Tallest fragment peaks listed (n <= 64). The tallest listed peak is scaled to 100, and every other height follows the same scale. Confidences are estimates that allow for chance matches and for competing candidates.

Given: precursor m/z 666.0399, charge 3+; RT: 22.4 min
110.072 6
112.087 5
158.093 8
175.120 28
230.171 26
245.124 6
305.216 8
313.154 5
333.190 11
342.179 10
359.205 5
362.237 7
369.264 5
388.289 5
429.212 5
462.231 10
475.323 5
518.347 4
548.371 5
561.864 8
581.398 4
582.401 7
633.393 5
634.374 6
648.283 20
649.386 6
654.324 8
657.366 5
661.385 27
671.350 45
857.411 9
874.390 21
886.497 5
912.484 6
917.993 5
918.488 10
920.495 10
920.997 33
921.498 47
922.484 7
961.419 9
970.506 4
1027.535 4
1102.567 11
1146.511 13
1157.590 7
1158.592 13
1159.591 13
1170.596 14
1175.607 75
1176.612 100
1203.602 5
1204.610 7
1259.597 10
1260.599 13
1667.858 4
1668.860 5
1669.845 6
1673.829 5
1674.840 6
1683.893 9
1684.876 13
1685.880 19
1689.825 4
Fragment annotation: 112.087 = Imm-R-NH3 | 158.093 = y1-NH3 | 175.120 = y1 | 245.124 = y2-NH3 | 305.216 = intact tag | 333.190 = y3 | 369.264 = b1^2 | 462.231 = y4 | 518.347 = b4^2 | 561.864 = b5^2 | 874.390 = y8 | 961.419 = y9 | 1146.511 = y11 | 1259.597 = y12 | 1260.599 = y12 iso1
Sequence: (+304.21)-K(+304.21)LGQSPEGEEASR
Confidence: confident
Modifications: a TMTpro tag on the N-terminus and a TMTpro tag on K1; Molecular formula: C72[13C]14H144N20[15N]4O29; Bonds covered: 7 of 12; Source protein: Calcium/calmodulin-dependent protein kinase type 1B (Pnck, Q9QYK9); Observed mass: 1995.098 Da

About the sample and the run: Species sampled: Mus musculus. Sample details: material: medial prefrontal cortex. The peptides result from digestion with trypsin. The instrument in this experiment was Orbitrap Fusion Lumos.